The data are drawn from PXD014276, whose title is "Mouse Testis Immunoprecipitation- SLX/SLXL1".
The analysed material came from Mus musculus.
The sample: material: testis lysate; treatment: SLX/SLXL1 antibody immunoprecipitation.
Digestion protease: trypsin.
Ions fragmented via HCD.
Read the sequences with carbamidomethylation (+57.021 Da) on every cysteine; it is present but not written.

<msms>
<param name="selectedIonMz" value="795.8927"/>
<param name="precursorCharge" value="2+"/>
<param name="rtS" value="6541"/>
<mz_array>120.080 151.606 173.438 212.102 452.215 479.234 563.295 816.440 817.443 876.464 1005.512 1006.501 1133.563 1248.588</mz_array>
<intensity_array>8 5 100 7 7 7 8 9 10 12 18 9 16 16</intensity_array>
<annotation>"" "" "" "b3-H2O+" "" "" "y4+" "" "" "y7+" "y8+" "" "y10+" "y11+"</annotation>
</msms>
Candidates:
1) AASLDGAEEALWTTR	very likely, 90%
Error: +1.4 ppm
Taxon: Mus musculus
Residues whose order the peaks leave open: A1-L4, G6-A7, E9-L11, W12-R15